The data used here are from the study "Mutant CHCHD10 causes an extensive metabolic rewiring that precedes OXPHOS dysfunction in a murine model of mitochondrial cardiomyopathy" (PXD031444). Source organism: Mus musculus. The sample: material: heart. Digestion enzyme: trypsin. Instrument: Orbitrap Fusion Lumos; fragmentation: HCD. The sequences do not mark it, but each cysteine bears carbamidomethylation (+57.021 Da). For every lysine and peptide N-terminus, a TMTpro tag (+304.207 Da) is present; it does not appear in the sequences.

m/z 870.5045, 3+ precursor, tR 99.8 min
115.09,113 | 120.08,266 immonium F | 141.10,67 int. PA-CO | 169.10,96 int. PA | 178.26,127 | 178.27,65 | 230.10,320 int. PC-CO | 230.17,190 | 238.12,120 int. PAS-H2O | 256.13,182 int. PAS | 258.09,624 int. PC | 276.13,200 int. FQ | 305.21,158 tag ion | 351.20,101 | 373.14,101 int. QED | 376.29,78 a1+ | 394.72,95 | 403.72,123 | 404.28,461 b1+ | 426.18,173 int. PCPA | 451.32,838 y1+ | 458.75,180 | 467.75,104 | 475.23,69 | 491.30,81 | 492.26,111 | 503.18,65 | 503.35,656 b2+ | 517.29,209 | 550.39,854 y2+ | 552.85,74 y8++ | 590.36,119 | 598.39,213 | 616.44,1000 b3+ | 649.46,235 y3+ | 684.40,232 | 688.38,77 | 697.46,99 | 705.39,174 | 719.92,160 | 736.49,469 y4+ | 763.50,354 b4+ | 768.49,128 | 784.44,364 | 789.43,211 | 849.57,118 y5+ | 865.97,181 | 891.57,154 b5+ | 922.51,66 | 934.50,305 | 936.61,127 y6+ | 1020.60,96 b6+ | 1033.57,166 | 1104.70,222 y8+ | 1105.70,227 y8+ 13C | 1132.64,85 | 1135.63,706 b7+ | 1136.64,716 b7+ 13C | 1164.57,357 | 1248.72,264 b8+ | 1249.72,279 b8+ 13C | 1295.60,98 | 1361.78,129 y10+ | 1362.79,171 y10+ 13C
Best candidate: VVIFQEDIPCPASLSVVK
Posterior probability: 99%
Modified residues: only the fixed ones
Calculated mass: 2608.4795 Da
Explained intensity: 69%
Bond coverage: 15 of 17
Taxon: Mus musculus
Measured neutral mass: 2608.492 Da
Residues whose order the peaks leave open: P9-C10, P11-A12
Likely interfering peptide: WVDTQVVLAMPYDTPVPGYR (3+, m/z 871.13): y4+ (492.26), b2+ (590.36), y6+ (688.38), b3+ (705.39), y7+ (789.43), b5+ (934.50), b6+ (1033.57), b7+ (1132.64), y10+ (1164.57), y11+ (1295.60)